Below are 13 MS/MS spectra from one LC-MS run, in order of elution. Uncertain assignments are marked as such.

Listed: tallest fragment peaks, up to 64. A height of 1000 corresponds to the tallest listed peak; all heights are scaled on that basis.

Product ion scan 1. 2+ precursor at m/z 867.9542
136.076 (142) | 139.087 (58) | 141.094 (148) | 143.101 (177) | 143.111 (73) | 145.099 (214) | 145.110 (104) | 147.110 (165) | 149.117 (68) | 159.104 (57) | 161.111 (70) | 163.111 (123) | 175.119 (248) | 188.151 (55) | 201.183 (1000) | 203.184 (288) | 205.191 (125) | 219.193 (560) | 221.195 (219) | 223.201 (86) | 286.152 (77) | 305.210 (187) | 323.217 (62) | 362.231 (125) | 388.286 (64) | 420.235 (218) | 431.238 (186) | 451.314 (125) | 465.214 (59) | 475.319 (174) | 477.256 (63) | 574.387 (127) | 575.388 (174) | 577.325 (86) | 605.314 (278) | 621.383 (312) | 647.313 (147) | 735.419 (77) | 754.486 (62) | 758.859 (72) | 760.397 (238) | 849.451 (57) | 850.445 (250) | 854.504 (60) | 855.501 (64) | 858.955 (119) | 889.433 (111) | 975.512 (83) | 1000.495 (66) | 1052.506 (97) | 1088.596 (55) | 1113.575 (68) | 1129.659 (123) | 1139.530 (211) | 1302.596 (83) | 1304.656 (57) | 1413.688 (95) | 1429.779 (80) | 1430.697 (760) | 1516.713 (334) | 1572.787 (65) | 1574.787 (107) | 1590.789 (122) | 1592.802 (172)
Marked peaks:
- 175.119: y1
- 431.238: y3
- 647.313: y5
- 760.397: y6
- 889.433: y7
- 1052.506: y8
- 1139.530: y9
- 1302.596: y10
- 975.512: b5
- 1088.596: b6
- 286.152: y2-NH3
- 858.955: precursor-H2O(2+)
- 136.076: imm(Y)
Leading candidate: K[iTRAQ8plex]YSYELSEQQR
Confidence: 55%
Other candidates: [iTRAQ8plex]-KYSYELSEQQR 45%
These differ only in where the modification sits.

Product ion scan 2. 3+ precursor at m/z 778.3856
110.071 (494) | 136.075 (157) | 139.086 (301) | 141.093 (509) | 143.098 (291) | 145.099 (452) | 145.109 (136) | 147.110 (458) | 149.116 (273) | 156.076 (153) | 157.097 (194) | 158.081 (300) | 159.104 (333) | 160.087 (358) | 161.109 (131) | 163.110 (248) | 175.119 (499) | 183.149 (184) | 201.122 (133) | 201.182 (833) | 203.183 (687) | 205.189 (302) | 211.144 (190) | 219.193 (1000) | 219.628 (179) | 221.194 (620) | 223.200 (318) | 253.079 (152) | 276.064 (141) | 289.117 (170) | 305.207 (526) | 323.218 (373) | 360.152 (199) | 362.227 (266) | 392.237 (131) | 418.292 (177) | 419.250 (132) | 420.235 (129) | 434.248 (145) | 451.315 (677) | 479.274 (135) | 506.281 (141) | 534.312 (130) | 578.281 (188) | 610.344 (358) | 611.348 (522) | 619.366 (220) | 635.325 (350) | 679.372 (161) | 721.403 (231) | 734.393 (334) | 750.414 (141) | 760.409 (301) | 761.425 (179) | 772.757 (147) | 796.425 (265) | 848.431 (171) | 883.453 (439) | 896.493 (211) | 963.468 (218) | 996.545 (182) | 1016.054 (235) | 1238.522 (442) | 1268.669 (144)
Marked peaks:
- 451.315: y1
- 611.348: y2
- 796.425: y4
- 883.453: y5
- 996.545: y6
- 362.227: b1
- 419.250: b2
- 506.281: b3
- 619.366: b4
- 734.393: b5
- 848.431: b6
- 963.468: b7
- 1238.522: b9
Leading candidate: [iTRAQ8plex]-GGSLDNN[Deamidated]C[Carbamidomethyl]DVLSGQC[Carbamidomethyl]K[iTRAQ8plex]
Confidence: 95%
Modifications: an iTRAQ 8-plex tag on the N-terminus, deamidation on N7, carbamidomethylation on C8, carbamidomethylation on C15 and an iTRAQ 8-plex tag on K16 | Bonds covered: 13 of 15 | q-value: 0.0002

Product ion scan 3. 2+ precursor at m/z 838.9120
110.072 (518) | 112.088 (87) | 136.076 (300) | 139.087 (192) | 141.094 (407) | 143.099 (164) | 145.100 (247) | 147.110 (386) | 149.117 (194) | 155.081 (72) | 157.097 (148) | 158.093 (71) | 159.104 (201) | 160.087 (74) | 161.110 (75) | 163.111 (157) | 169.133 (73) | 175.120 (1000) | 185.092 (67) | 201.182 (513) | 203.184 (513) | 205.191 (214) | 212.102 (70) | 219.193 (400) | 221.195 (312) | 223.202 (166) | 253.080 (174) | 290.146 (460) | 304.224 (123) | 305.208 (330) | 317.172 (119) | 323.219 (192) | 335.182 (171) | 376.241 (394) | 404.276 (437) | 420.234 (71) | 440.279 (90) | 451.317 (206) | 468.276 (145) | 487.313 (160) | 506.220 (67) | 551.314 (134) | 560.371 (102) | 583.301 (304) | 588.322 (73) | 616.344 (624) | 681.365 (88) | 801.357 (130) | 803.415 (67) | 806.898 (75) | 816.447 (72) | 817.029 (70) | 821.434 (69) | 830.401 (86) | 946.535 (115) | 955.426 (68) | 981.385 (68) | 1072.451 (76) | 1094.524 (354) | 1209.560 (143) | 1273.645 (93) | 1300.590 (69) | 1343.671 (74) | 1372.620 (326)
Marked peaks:
- 175.120: y1
- 290.146: y2
- 1094.524: y10
- 1209.560: y11
- 468.276: b1
- 583.301: b2
- 158.093: y1-NH3
- 440.279: a1
- 830.401: precursor-NH3(2+)
- 112.088: imm(R-NH3)
- 136.076: imm(Y)
Leading candidate: [iTRAQ8plex]-YDGFTNVQASDR
Confidence: 55%

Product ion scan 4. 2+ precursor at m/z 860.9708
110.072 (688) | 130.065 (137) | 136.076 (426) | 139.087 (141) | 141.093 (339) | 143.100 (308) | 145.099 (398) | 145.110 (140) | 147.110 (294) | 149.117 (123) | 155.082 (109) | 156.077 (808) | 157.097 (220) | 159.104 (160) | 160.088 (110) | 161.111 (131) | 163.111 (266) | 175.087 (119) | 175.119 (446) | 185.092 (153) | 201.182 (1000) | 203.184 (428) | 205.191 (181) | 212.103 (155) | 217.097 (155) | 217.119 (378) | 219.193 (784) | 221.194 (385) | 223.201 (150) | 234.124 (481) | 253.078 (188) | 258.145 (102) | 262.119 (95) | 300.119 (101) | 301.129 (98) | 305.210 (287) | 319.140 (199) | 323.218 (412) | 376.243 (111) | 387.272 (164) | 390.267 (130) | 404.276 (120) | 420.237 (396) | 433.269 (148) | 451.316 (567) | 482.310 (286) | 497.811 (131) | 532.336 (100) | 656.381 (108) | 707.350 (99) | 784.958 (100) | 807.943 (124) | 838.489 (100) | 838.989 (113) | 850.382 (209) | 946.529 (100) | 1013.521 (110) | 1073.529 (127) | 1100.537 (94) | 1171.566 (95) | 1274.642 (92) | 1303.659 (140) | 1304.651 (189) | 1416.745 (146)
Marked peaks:
- 451.316: y1
- 420.237: b1
- 850.382: b4
- 1100.537: b6
- 1171.566: b7
- 110.072: imm(H)
- 305.210: intact tag
Leading candidate: [iTRAQ8plex]-DWEDHLAVK[iTRAQ8plex]
Confidence: 45%
Other candidates: [iTRAQ8plex]-AGVSHGYRVGAWR selected as M+1 10%
Different peptides fit this precursor.

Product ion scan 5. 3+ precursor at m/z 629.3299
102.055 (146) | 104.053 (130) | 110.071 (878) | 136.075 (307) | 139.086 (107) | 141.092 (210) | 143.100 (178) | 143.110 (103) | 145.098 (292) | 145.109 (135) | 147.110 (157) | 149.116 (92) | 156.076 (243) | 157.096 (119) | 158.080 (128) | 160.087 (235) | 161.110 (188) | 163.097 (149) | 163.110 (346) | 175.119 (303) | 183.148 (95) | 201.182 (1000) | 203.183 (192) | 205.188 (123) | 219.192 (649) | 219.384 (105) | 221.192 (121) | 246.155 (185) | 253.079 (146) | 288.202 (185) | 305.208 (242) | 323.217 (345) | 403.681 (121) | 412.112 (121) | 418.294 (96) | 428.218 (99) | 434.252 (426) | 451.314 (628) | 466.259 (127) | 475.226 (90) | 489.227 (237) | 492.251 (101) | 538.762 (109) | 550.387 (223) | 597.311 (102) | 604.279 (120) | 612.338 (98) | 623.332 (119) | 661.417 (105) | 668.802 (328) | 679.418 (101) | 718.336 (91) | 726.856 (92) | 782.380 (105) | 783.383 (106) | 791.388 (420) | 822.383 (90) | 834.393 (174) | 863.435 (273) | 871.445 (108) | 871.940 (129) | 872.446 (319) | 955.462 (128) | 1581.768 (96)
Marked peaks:
- 451.314: y1
- 550.387: y2
- 466.259: y5(2+)
- 726.856: y10(2+)
- 434.252: b1
- 597.311: b2
- 955.462: b6
- 718.336: y10-NH3(2+)
- 623.332: precursor-H2O(3+)
- 102.055: imm(E)
- 104.053: imm(M)
- 136.075: imm(Y)
- 305.208: intact tag
Leading candidate: [iTRAQ8plex]-EYTAGEVMEVK[iTRAQ8plex] and a sodium ion in place of a proton (+21.982 Da), position not fixed by the fragments
Confidence: 90%

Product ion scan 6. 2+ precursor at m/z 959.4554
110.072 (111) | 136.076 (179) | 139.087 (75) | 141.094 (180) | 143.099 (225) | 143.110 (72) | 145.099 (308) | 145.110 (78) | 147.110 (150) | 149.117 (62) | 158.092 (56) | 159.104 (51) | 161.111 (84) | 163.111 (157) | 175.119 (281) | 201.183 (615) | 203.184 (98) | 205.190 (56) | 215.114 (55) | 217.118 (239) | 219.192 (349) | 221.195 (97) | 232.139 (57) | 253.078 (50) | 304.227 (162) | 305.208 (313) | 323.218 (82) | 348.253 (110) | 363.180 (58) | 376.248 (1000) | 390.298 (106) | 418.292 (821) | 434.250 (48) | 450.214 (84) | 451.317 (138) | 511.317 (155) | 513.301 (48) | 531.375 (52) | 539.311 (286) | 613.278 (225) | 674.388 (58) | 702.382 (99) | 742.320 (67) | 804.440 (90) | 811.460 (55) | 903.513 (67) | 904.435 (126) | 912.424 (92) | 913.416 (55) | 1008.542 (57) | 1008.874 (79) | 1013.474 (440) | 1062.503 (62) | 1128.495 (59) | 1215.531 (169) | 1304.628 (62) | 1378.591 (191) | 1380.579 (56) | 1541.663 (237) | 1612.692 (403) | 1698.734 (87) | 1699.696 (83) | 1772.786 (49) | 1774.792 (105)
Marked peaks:
- 175.119: y1
- 232.139: y2
- 363.180: y3
- 450.214: y4
- 613.278: y5
- 742.320: y6
- 912.424: y8
- 1013.474: y9
- 1128.495: y10
- 1215.531: y11
- 1378.591: y12
- 1541.663: y13
- 376.248: b1
- 539.311: b2
- 702.382: b3
- 904.435: b5
- 1062.503: b7
- 1304.628: b9
- 158.092: y1-NH3
- 215.114: y2-NH3
- 348.253: a1
- 511.317: a2
- 674.388: a3
- 136.076: imm(Y)
Leading candidate: [iTRAQ8plex]-AYYSDTGLEYSMGR selected as M+1
Confidence: 99%
Modifications: an iTRAQ 8-plex tag on the N-terminus | Bonds covered: 13 of 13 | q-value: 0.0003

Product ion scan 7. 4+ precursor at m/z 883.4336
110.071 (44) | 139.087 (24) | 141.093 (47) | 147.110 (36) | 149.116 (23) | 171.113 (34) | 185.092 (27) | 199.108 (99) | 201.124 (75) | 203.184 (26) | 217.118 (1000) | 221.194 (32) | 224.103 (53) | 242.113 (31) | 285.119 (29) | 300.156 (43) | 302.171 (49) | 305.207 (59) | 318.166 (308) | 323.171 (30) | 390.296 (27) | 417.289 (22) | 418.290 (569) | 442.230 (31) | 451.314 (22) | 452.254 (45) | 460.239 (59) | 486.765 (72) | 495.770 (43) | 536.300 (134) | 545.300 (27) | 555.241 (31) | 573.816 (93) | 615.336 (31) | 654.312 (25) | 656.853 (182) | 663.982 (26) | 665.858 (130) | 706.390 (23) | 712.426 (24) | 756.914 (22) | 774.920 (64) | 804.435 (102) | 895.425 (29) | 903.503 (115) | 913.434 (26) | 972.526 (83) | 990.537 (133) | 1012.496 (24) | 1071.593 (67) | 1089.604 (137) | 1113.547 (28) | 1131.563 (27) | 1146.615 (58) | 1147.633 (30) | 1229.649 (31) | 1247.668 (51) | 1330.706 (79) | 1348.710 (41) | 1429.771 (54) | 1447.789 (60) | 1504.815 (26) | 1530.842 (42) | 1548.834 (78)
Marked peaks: nothing assigned
Leading candidate: unassigned

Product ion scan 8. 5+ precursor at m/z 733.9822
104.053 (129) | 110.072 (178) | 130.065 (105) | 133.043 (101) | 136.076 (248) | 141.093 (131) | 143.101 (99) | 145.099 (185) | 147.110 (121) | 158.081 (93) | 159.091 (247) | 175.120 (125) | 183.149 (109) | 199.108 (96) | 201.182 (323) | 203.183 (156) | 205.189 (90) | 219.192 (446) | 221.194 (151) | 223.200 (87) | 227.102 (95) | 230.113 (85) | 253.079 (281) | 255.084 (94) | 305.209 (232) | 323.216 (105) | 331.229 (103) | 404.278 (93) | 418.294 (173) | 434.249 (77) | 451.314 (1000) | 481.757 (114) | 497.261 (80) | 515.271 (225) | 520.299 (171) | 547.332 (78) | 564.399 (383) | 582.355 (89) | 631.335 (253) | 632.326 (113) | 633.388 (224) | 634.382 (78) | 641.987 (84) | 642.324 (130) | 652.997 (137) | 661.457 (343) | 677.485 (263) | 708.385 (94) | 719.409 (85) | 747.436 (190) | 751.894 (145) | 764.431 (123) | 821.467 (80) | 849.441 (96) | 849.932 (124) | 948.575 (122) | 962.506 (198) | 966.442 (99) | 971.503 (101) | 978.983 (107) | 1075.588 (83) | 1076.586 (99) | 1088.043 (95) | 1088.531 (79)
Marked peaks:
- 451.314: y1
- 564.399: y2
- 661.457: y3
- 331.229: y3(2+)
- 821.467: y4
- 404.278: b1
- 708.385: b7(2+)
- 751.894: b8(2+)
- 978.983: b12(2+)
- 1088.043: b14(2+)
- 1075.588: y7-H2O
- 1076.586: y7-NH3
- 849.441: b10-NH3(2+)
- 133.043: imm(C(cam))
- 305.209: intact tag
Leading candidate: [iTRAQ8plex]-VSDFDK[iTRAQ8plex]DSPN[Deamidated]NQFAVAVEGSQC[Carbamidomethyl]PLK[iTRAQ8plex]
Confidence: 40%
Other candidates: [iTRAQ8plex]-VSDFDK[iTRAQ8plex]DSPNN[Deamidated]QFAVAVEGSQC[Carbamidomethyl]PLK[iTRAQ8plex] 40%; [iTRAQ8plex]-VSDFDK[iTRAQ8plex]DSPNNQ[Deamidated]FAVAVEGSQC[Carbamidomethyl]PLK[iTRAQ8plex] 10%
These differ only in where the modification sits.

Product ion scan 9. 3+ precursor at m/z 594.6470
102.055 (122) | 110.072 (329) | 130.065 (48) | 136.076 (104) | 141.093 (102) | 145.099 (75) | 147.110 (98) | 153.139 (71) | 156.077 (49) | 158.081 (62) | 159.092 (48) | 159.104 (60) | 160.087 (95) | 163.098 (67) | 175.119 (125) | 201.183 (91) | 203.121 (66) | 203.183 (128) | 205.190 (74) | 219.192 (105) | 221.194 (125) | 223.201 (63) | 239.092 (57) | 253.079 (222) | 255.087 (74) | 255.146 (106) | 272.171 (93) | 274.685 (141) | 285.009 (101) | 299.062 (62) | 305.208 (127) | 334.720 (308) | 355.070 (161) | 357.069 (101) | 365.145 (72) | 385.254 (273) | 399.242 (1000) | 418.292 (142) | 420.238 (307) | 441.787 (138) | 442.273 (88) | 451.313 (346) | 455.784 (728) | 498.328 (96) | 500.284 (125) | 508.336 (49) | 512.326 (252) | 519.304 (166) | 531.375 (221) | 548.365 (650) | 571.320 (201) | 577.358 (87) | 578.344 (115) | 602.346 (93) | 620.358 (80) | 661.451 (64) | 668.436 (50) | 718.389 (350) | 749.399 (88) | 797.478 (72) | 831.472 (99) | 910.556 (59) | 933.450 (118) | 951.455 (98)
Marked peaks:
- 175.119: y1
- 272.171: y2
- 385.254: y3
- 500.284: y4
- 571.320: y5
- 718.389: y6
- 831.472: y7
- 420.238: b1
- 519.304: b2
- 620.358: b3
- 749.399: b4
- 951.455: b6
- 255.146: y2-NH3
- 602.346: b3-H2O
- 933.450: b6-H2O
- 102.055: imm(E)
Leading candidate: [iTRAQ8plex]-DVTEN[Deamidated]SIFADLPR
Confidence: 95%
Modifications: an iTRAQ 8-plex tag on the N-terminus and deamidation on N5 | Bonds covered: 11 of 12 | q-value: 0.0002

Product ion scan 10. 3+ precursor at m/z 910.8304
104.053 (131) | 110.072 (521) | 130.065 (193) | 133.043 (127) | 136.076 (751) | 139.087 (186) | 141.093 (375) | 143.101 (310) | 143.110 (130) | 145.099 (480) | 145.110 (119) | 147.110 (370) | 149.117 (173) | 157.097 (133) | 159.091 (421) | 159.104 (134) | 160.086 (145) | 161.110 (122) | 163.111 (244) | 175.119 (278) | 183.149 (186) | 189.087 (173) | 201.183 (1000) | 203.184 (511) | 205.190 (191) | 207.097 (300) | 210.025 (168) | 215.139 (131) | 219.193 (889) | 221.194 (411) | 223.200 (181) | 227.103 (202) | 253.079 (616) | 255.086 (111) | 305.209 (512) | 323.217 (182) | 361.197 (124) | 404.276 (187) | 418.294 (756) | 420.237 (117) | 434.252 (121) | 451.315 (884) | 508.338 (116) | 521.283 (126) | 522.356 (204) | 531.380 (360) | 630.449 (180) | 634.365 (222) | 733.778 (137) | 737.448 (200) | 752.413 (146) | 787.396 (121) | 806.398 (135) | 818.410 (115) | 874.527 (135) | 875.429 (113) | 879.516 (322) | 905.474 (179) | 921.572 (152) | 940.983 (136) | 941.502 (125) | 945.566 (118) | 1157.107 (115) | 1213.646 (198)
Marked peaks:
- 451.315: y1
- 522.356: y2
- 737.448: y4
- 921.572: y6
- 1157.107: y19(2+)
- 418.294: b1
- 531.380: b2
- 630.449: b3
- 874.527: b5
- 945.566: b6
Leading candidate: [iTRAQ8plex]-LIVEDAVNDDNSVVALSQAK[iTRAQ8plex] with a sodium ion in place of a proton (+21.982 Da) (unlocalised)
Confidence: 40%

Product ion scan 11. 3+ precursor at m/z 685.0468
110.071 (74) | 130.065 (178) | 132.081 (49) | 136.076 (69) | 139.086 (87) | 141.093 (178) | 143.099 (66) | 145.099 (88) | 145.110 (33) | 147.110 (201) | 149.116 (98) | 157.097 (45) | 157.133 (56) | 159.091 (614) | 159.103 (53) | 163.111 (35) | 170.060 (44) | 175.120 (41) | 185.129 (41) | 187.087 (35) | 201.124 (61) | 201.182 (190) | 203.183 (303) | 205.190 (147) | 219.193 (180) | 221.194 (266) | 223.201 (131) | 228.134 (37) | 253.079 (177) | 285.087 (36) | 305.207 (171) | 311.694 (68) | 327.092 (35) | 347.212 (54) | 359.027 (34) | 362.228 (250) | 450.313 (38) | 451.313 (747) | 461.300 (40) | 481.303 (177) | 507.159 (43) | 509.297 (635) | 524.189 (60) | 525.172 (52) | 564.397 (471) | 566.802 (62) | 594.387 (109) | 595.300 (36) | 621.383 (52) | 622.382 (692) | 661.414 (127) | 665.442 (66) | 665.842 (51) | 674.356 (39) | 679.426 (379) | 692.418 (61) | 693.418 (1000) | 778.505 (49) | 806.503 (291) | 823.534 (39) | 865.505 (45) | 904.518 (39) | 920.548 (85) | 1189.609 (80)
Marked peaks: nothing assigned
Leading candidate: not identified

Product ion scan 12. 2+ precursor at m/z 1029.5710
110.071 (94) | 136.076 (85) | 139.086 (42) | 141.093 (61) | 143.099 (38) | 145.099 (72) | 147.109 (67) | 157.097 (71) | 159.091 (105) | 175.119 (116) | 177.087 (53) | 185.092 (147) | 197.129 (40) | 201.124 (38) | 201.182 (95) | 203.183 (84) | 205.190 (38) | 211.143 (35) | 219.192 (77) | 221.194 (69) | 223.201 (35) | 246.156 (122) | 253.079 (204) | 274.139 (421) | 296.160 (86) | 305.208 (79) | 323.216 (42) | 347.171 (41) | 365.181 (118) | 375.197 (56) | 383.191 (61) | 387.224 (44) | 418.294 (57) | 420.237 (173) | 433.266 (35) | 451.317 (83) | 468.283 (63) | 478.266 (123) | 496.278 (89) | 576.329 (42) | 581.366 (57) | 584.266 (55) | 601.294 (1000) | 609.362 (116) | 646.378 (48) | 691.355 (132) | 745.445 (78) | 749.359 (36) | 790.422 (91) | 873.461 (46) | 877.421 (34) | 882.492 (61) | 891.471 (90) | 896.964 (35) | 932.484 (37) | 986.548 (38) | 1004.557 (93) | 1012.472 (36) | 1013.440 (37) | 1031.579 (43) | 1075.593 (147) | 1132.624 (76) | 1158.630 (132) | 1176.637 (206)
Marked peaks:
- 177.087: y2
- 274.139: y3
- 387.224: y4
- 882.492: y9
- 420.237: b1
- 576.329: b3
- 691.355: b4
- 790.422: b5
- 891.471: b6
- 1004.557: b7
- 1075.593: b8
- 1176.637: b9
- 873.461: b6-H2O
- 986.548: b7-H2O
- 1158.630: b9-H2O
- 296.160: internal-TPP
- 383.191: internal-PPTS
- 496.278: internal-PPTSL
- 609.362: internal-PPTSLL
Leading candidate: [iTRAQ8plex]-DGVDVTLATPPTSLLPSA
Confidence: 99%
Modifications: an iTRAQ 8-plex tag on the N-terminus | Bonds covered: 11 of 17 | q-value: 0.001 | Specificity: one end was not made by the enzyme

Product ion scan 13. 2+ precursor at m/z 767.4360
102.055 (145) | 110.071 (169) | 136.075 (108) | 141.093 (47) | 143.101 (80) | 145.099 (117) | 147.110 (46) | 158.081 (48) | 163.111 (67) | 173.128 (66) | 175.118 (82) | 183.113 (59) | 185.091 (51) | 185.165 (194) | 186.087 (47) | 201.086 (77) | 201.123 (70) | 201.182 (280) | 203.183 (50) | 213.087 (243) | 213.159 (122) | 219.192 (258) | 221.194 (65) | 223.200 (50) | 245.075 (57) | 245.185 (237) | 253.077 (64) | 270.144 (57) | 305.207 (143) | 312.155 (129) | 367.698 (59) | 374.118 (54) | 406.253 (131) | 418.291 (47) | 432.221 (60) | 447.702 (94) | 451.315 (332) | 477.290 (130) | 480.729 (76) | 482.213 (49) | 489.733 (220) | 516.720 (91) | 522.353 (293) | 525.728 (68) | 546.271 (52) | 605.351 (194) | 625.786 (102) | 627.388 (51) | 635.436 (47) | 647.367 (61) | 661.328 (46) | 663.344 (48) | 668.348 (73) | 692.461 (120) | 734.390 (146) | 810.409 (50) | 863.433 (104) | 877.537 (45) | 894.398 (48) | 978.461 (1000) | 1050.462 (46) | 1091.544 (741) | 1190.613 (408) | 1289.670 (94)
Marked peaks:
- 245.185: y2
- 406.253: b1
- 477.290: b2
- 605.351: b3
- 734.390: b4
- 863.433: b5
- 978.461: b6
- 1091.544: b7
- 1190.613: b8
- 1289.670: b9
- 374.118: internal-EED
- 102.055: imm(E)
Leading candidate: [iTRAQ8plex]-TAQEEDLVVIL
Confidence: 99%
Modifications: an iTRAQ 8-plex tag on the N-terminus | Bonds covered: 9 of 10 | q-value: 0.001 | Specificity: one end was not made by the enzyme

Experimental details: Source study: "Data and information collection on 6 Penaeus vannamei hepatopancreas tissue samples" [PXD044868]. Species: Penaeus vannamei. The sample: material: hepatopancreas; treatment: white spot syndrome virus infection; time: 12 h post infection. Proteins were cut into peptides with trypsin. Data acquired on Q Exactive HF.